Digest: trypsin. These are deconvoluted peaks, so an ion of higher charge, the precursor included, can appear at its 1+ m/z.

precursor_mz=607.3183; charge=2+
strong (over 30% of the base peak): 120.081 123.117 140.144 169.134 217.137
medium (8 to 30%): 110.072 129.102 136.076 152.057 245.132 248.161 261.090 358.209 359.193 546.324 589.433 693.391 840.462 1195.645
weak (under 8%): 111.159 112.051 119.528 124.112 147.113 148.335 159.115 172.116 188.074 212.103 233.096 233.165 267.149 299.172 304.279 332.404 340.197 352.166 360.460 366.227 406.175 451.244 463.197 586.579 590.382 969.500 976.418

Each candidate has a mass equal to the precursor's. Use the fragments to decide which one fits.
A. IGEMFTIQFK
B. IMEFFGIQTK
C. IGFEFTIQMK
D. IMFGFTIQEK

B, which is IMEFFGIQTK.

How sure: very strong
Fragment assignments: a2 at 217.137, F immonium at 120.081, y3-H2O at 358.209, y1-H2O at 129.102, y3-NH3 at 359.193, y6 at 693.391, y5 at 546.324, b2 at 245.132, y2 at 248.161, y7 at 840.462, y1 at 147.113, int. FFG at 352.166, y8 at 969.500, int. GIQ at 299.172